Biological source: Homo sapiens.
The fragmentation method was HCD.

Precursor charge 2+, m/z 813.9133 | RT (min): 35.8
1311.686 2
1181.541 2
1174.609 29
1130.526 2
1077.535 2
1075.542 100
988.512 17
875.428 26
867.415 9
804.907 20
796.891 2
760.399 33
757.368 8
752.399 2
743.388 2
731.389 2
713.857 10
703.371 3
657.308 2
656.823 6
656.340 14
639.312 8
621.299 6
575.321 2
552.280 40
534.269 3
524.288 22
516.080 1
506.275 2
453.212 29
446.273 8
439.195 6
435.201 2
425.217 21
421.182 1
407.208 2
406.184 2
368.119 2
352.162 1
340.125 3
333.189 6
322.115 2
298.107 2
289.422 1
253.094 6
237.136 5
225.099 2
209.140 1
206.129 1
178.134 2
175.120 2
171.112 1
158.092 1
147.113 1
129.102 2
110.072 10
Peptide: LSDHVSLDGQELGTR (99%)
Chemical formula: C67H111N21O26
Monoisotopic mass: 1625.8009 Da
Precursor error: +6.8 ppm
Intensity explained: 93%
Precursor neutral mass: 1625.812 Da
Residues the ladder does not order: G13-T14
Annotation:
175.120 → y1+
333.189 → y3+
446.273 → y4+
575.321 → y5+
703.371 → y6+
760.399 → y7+
875.428 → y8+
988.512 → y9+
1075.542 → y10+
1174.609 → y11+
1311.686 → y12+
656.340 → y12++
713.857 → y13++
757.368 → y14++
453.212 → b4+
552.280 → b5+
639.312 → b6+
752.399 → b7+
867.415 → b8+
1181.541 → b11+
158.092 → y1-NH3+
435.201 → b4-H2O+
534.269 → b5-H2O+
621.299 → b6-H2O+
425.217 → b8-H2O++
524.288 → a5+
804.907 → p-H2O++
171.112 → int. LG
209.140 → int. HV-CO
225.099 → int. DH-CO
237.136 → int. HV
253.094 → int. DH
322.115 → int. SDH-H2O
340.125 → int. SDH
352.162 → int. DHV
439.195 → int. SDHV
110.072 → imm(H)